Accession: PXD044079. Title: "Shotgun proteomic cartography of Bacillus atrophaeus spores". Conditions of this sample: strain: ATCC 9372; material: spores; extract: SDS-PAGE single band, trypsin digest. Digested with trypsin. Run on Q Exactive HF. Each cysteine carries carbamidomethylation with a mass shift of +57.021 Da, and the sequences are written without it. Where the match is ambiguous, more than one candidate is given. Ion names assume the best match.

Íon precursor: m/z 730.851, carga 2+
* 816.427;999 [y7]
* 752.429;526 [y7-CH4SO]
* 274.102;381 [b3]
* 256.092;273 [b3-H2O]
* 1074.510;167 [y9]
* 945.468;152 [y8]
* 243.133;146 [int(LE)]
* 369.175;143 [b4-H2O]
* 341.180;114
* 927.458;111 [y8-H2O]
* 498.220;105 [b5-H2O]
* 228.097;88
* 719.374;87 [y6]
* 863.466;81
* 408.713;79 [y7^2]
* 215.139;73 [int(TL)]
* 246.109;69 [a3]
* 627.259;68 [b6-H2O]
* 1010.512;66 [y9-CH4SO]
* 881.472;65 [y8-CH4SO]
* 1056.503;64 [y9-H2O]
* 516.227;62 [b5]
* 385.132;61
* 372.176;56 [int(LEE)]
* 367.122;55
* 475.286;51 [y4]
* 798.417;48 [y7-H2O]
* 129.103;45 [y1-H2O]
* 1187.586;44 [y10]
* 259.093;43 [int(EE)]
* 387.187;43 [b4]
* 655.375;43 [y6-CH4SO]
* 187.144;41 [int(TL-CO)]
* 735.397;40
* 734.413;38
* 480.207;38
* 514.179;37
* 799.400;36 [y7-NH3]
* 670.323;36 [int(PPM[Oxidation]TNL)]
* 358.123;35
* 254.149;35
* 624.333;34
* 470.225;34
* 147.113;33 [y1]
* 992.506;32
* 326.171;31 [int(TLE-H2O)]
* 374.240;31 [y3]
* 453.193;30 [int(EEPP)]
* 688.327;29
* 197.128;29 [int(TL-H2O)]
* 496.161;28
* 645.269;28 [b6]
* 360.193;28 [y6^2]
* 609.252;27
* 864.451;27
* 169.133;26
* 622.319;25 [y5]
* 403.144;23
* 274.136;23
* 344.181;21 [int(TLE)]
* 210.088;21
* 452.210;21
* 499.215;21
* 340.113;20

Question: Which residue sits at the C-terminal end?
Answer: Lysine (K)

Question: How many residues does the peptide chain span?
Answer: 13 residues long.

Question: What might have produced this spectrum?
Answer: DGTLEEPPM[Oxidation]TNLK
Reliability: very strong, 99%

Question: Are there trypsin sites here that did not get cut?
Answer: No missed cleavages.

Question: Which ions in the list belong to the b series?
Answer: b3, b4, b5 and b6.